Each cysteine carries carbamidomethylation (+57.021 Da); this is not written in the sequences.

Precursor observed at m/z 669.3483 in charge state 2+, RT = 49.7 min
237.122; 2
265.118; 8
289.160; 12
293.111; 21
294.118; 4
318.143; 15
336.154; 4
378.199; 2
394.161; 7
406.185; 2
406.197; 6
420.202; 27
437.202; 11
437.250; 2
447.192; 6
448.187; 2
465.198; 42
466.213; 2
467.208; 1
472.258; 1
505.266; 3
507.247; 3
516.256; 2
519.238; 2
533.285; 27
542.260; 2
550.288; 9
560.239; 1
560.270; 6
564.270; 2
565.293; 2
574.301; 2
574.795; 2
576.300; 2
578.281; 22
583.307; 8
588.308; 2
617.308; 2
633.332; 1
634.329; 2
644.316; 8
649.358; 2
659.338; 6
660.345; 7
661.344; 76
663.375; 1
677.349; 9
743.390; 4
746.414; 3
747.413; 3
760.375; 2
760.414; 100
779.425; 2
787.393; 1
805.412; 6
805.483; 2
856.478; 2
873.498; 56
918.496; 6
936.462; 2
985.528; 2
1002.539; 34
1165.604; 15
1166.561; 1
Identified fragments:
m/z 237.12: int TY-CO
m/z 265.12: int TY
m/z 289.16: y(3)
m/z 293.11: int YE
m/z 318.14: b(3)-H2O
m/z 336.15: b(3)
m/z 394.16: int TYE
m/z 406.20: int YEI
m/z 420.20: y(4)
m/z 437.20: a(4)
m/z 437.25: y(8)²⁺
m/z 447.19: b(4)-H2O
m/z 465.20: b(4)
m/z 472.26: int VQLM
m/z 505.27: int YEIV
m/z 507.25: int TYEI
m/z 516.26: y(5)-NH3
m/z 533.29: y(5)
m/z 550.29: a(5)
m/z 560.27: b(5)-H2O
m/z 574.30: y(10)-H2O²⁺
m/z 574.80: y(10)-NH3²⁺
m/z 578.28: b(5)
m/z 583.31: y(10)²⁺
m/z 644.32: y(6)-NH3
m/z 649.36: a(6)
m/z 659.34: b(6)-H2O
m/z 660.35: precursor-H2O²⁺
m/z 661.34: y(6)
m/z 677.35: b(6)
m/z 743.39: y(7)-NH3
m/z 760.41: y(7)
m/z 787.39: b(7)-H2O
m/z 805.41: b(7)
m/z 856.48: y(8)-NH3
m/z 873.50: y(8)
m/z 918.50: b(8)
m/z 1002.54: y(9)
m/z 1165.60: y(10)
Suggested sequence: ATYEIVQLMGGR
Estimated probability: 99%
Competing matches: none in contention
Modifications: none
Chemical formula: C58H96N16O18S
Theoretical neutral mass: 1336.6809 Da
Explained intensity: 92%
Taxon: Candidatus Lokiarchaeum
Residues whose order the peaks leave open: A1-T2, G10-R12

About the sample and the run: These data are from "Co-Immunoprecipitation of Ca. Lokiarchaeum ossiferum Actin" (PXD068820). The biological material was derived from Candidatus Lokiarchaeum ossiferum. Sample details: material: formaldehyde-crosslinked cell lysate; treatment: anti-Lokiactin antibody pull-down; extract: immunoprecipitation, on-bead digest. enzyme=trypsin. These spectra were measured on timsTOF HT.